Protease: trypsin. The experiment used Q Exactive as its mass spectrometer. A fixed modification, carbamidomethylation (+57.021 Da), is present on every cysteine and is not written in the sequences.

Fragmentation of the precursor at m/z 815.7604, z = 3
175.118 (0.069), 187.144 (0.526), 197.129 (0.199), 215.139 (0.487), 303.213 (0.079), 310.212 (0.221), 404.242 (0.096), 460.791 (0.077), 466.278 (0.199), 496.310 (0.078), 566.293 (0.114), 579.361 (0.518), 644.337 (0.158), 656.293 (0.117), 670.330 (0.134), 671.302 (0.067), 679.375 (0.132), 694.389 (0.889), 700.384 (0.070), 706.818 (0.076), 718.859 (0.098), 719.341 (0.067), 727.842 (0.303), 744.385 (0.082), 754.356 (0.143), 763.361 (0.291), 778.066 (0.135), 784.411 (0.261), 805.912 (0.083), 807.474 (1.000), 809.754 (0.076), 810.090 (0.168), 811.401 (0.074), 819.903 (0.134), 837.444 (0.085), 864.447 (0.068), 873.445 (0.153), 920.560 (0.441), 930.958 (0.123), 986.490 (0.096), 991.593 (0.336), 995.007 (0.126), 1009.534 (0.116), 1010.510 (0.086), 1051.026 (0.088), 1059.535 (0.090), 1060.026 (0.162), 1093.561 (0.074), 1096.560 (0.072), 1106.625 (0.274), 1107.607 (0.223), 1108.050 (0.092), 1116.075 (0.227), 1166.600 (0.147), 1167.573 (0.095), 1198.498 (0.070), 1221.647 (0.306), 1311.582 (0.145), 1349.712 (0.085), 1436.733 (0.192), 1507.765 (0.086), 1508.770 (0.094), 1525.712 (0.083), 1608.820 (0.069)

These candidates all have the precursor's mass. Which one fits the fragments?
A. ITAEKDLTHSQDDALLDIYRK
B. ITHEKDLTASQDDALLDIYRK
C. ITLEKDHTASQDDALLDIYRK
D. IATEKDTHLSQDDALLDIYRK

Select C (ITLEKDHTASQDDALLDIYRK).

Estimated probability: 0.99
Ions assigned: 303.213 -> y2+ | 466.278 -> y3+ | 579.361 -> y4+ | 694.389 -> y5+ | 807.474 -> y6+ | 404.242 -> y6++ | 920.560 -> y7+ | 460.791 -> y7++ | 991.593 -> y8+ | 496.310 -> y8++ | 1106.625 -> y9+ | 1221.647 -> y10+ | 1349.712 -> y11+ | 1436.733 -> y12+ | 1507.765 -> y13+ | 1608.820 -> y14+ | 873.445 -> y15++ | 930.958 -> y16++ | 995.007 -> y17++ | 1059.535 -> y18++ | 1116.075 -> y19++ | 744.385 -> y19+++ | 1166.600 -> y20++ | 778.066 -> y20+++ | 215.139 -> b2+ | 700.384 -> b6+ | 837.444 -> b7+ | 1009.534 -> b9+ | 1096.560 -> b10+ | 670.330 -> b12++ | 727.842 -> b13++ | 1525.712 -> b14+ | 763.361 -> b14++ | 819.903 -> b15++ | 864.447 -> y15-H2O++ | 986.490 -> y17-NH3++ | 1051.026 -> y18-NH3++ | 197.129 -> b2-H2O+ | 310.212 -> b3-H2O+ | 719.341 -> b13-NH3++ | 754.356 -> b14-H2O++ | 811.401 -> b15-NH3++ | 187.144 -> a2+ | 809.754 -> precursor-H2O+++ | 810.090 -> precursor-NH3+++ | 1508.770 -> y13+ isotope